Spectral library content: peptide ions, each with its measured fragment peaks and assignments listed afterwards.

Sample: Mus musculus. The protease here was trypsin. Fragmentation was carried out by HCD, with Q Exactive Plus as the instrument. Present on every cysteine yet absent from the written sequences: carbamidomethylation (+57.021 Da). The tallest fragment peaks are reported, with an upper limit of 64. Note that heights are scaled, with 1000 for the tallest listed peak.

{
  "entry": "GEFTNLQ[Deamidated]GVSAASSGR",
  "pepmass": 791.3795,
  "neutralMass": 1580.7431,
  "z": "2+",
  "peaks": [[120.081, 554, "imm. F"], [129.102, 88], [129.471, 39], [136.075, 102], [147.113, 54], [152.261, 46], [159.026, 43], [175.119, 95, "y1"], [183.092, 46], [183.149, 44], [187.071, 221, "b2"], [191.535, 39], [199.180, 78], [201.123, 38], [204.304, 37], [216.098, 46, "internal TN"], [221.128, 51, "internal FT-CO"], [227.175, 72], [228.134, 70, "internal NL"], [230.082, 50], [243.137, 54], [249.123, 48, "internal FT"], [259.914, 41], [284.195, 64], [301.185, 41], [304.082, 52], [307.127, 64], [319.171, 45, "y3"], [334.139, 83, "b3"], [363.166, 75, "internal FTN"], [369.287, 46], [382.972, 42], [404.147, 69], [406.202, 171, "y4"], [417.178, 62, "b4-H2O"], [422.155, 66], [435.188, 42, "b4"], [477.243, 75, "y5"], [514.194, 73], [532.203, 182, "b5-NH3"], [548.278, 214, "y6"], [635.308, 716, "y7"], [645.289, 89, "b6-NH3"], [662.318, 56, "b6"], [734.377, 220, "y8"], [773.385, 54, "y9-H2O"], [902.432, 63, "y10-H2O"], [920.442, 1000, "y10"], [1033.528, 354, "y11"], [1130.545, 54, "y12-NH3"], [1147.574, 338, "y12"], [1187.602, 312], [1248.617, 199, "y13"]]
}
Confidence: confident